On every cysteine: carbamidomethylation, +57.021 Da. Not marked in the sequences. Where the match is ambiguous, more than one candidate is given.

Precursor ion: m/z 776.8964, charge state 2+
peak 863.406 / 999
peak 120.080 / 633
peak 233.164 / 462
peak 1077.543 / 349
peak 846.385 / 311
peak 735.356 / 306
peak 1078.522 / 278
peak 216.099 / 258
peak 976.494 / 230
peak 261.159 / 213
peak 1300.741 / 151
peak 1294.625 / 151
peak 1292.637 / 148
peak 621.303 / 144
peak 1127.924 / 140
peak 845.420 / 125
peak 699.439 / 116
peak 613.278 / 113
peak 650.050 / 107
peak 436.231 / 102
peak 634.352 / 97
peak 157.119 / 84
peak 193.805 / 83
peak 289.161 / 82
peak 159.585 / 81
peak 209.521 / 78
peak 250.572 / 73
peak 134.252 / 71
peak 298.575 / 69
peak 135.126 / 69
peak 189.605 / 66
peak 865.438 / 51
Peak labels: 289.161: y3, 436.231: y4, 621.303: y6, 735.356: y7, 863.406: y8, 976.494: y9, 1077.543: y10, 1292.637: y13, 261.159: b2, 846.385: y8-NH3, 233.164: a2, 216.099: int. GSA, 120.080: imm. F
Sequence: LFGSATIQNGQFGGR
Confidence: almost certain
Modifications: none
Calculated mass: 1551.7794 Da
Precursor error: -0.7 ppm
Matched intensity: 68%
Source protein: Choice-of-anchor A domain-containing protein (ACA1_157320, L8H9Z6)
Residues: 191-205
Residues whose order the peaks leave open: L1-F2, G3-A5, G10-Q11, G13-R15

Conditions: Sample source (organism): Acanthamoeba castellanii str. Neff. Peptides were produced with trypsin as the protease.